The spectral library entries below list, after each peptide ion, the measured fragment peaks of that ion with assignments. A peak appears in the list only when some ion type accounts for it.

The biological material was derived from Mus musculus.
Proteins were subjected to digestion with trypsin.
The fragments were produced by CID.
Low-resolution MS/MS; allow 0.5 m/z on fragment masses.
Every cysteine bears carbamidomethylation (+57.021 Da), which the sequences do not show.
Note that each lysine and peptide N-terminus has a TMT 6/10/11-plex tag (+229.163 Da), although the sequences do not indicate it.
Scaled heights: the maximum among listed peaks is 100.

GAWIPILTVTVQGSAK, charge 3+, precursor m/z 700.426
376.24 : 29.25 <y1>
377.25 : 3.99 <y1+i>
447.25 : 11.09 <y2>
448.29 : 2.78 <y2+i>
534.20 : 6.45 <y3>
573.20 : 6.06 <y4-H2O>
582.07 : 16.47 <b9-H2O²⁺>
591.24 : 25.90 <y4>
592.24 : 5.97 <y4+i>
632.61 : 14.31 <b10-H2O²⁺>
657.14 : 3.71 <b4>
682.25 : 100.00 <b11-H2O²⁺>
691.37 : 9.94 <b11²⁺>
694.32 : 8.97 <prec-H2O³⁺>
719.20 : 10.46 <y5>
720.12 : 3.22 <y5+i>
783.69 : 29.05 <b13²⁺>
826.84 : 8.87 <b14²⁺>
853.71 : 43.14 <b15-H2O²⁺>
862.69 : 11.04 <b15²⁺ or y14-H2O²⁺>
919.36 : 3.18 <y7>
Probability: 0.99

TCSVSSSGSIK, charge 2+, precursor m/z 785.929
331.21 : 6.99 <b1>
376.25 : 37.65 <y1>
489.31 : 14.00 <y2>
560.27 : 3.20 <b3-H2O>
576.22 : 6.87 <y3>
578.16 : 20.68 <b3>
633.32 : 14.93 <y4>
649.26 : 9.78 <a4>
677.24 : 27.10 <b4>
720.27 : 25.22 <y5>
736.37 : 6.73 <a5>
764.13 : 32.89 <b5>
776.89 : 100.00 <prec-H2O²⁺>
807.33 : 21.09 <y6>
833.26 : 7.40 <b6-H2O>
851.20 : 7.77 <b6>
876.36 : 3.50 <y7-H2O>
894.31 : 51.46 <y7>
895.17 : 8.56 <y7+i>
920.32 : 6.96 <b7-H2O>
938.20 : 9.13 <b7>
993.32 : 12.00 <y8>
995.32 : 6.22 <b8>
1080.54 : 17.22 <y9>
1082.37 : 21.37 <b9>
1083.41 : 3.90 <b9+i>
1167.48 : 2.87 <a10>
1177.44 : 17.87 <b10-H2O>
1195.50 : 26.76 <b10>
1240.42 : 14.42 <y10>
1241.42 : 7.32 <y10+i>
Probability: 0.99